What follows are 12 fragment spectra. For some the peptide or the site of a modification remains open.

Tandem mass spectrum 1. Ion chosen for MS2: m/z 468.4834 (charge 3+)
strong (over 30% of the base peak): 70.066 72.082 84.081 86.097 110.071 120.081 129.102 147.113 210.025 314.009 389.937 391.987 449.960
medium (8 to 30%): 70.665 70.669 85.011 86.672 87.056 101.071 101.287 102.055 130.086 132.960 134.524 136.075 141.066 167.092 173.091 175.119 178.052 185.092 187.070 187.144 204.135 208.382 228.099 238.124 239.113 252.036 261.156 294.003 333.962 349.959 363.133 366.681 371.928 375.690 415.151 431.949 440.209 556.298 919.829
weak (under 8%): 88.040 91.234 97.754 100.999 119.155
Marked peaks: none
Likeliest peptide: none found

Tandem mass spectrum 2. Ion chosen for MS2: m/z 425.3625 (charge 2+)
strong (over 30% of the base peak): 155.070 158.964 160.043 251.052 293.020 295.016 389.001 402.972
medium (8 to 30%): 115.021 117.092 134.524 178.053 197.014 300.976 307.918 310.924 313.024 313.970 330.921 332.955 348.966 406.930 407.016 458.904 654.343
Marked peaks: none
Likeliest peptide: unknown

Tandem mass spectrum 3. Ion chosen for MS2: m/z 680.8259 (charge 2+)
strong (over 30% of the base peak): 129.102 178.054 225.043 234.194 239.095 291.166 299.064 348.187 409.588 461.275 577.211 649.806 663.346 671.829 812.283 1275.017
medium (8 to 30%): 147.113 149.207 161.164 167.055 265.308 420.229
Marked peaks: none
Likeliest peptide: no peptide assigned

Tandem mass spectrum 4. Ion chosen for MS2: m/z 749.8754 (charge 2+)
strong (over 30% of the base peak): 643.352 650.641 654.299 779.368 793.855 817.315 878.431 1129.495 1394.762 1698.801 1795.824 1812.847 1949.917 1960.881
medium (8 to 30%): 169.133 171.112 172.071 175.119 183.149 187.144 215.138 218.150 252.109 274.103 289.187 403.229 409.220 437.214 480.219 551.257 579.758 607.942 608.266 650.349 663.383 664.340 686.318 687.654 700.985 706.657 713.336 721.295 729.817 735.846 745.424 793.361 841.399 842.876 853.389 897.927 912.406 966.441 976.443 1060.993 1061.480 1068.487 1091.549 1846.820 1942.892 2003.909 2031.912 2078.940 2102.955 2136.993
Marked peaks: none
Likeliest peptide: unidentified

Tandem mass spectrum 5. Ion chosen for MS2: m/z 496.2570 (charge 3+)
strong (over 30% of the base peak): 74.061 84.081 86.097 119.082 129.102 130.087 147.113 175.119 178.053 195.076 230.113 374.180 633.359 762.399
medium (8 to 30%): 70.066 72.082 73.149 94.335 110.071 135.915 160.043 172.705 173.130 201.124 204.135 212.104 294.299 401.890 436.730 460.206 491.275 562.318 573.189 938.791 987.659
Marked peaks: none
Likeliest peptide: unknown

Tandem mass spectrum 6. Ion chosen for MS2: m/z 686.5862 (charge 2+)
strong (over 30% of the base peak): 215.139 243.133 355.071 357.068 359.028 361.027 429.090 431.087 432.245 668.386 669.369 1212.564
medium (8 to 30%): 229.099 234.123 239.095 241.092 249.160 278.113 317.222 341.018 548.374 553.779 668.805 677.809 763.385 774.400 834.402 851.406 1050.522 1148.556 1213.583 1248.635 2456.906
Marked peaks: none
Likeliest peptide: no peptide assigned

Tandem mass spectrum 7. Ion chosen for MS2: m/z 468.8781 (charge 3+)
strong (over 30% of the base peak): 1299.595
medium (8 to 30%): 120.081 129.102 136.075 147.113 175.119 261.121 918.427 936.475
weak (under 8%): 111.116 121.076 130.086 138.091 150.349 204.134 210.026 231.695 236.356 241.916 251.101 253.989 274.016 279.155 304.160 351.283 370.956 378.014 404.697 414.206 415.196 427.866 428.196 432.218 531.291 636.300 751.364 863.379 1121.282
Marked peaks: none
Likeliest peptide: not identified

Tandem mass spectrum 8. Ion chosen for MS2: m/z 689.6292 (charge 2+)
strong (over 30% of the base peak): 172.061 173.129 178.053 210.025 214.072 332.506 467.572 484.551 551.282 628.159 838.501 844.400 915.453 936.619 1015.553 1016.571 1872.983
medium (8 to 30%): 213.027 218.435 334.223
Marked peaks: none
Likeliest peptide: unidentified

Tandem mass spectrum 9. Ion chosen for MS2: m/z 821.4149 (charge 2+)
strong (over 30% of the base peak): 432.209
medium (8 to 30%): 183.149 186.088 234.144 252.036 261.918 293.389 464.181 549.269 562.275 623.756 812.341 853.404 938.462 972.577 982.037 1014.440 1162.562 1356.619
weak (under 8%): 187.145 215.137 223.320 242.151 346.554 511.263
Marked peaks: none
Likeliest peptide: no confident match

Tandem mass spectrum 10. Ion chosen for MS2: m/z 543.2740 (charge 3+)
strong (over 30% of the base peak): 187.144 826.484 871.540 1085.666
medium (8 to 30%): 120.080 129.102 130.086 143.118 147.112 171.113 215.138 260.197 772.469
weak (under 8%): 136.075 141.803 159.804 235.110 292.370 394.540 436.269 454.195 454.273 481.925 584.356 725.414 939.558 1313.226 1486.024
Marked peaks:
* 129.10 = b2(2+)
* 130.09 = y1-17
* 136.08 = Imm-Y
* 147.11 = y1
* 260.20 = y2
Likeliest peptide: KKGSNPSNYNDYIK - 60%

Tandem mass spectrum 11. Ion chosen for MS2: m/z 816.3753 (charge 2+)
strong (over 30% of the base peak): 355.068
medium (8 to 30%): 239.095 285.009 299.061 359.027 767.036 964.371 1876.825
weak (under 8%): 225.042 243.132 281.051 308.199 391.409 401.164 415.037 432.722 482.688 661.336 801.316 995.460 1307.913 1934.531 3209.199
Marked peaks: none
Likeliest peptide: not identified

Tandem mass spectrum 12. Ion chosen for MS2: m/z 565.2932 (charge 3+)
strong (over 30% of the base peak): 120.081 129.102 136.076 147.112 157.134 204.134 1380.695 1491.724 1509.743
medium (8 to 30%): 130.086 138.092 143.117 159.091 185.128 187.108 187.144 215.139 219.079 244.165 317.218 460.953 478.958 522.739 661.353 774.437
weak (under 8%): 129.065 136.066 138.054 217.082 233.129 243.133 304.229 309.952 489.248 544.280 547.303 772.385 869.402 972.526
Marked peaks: none
Likeliest peptide: not identified

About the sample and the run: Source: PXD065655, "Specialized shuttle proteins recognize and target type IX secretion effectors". Sample origin: Flavobacterium johnsoniae. Proteins were subjected to digestion with trypsin. Instrument: Q Exactive Plus. Where isotope peaks gave a fragment's charge, it was converted to its singly charged m/z.